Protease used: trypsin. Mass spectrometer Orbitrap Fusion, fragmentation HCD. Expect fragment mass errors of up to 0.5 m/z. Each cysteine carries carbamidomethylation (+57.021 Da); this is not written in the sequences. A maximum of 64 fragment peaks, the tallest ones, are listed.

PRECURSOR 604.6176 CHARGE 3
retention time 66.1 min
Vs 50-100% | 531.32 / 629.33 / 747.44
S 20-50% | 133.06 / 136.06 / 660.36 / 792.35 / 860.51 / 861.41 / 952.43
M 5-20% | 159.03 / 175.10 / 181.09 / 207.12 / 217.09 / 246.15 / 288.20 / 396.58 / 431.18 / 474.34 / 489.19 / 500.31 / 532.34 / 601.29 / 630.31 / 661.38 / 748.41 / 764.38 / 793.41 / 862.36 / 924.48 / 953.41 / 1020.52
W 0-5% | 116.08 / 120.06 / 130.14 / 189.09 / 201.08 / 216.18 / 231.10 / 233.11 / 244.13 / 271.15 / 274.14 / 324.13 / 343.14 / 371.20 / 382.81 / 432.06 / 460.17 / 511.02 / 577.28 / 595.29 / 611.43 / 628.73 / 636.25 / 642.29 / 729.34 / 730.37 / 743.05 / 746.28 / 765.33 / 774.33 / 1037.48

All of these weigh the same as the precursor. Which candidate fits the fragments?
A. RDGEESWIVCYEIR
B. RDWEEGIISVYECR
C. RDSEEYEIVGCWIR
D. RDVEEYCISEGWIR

D, namely RDVEEYCISEGWIR.

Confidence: confident
Fragment matches:
| m/z | ion |
|---|---|
| 136.06 | imm. Y |
| 159.03 | imm. W |
| 175.10 | y1 |
| 244.13 | a2 |
| 288.20 | y2 |
| 343.14 | a3 |
| 371.20 | b3 |
| 396.58 | b6²⁺ |
| 474.34 | y3 |
| 500.31 | b4 |
| 511.02 | y8²⁺ |
| 531.32 | y4 |
| 532.34 | y4 13C |
| 601.29 | a5 |
| 629.33 | b5 |
| 630.31 | b5 13C |
| 660.36 | y5 |
| 661.38 | y5 13C |
| 747.44 | y6 |
| 748.41 | y6 13C |
| 764.38 | a6 |
| 774.33 | b6-H2O |
| 792.35 | b6 |
| 793.41 | b6 13C |
| 860.51 | y7 |
| 952.43 | b7 |
| 953.41 | b7 13C |
| 1020.52 | y8 |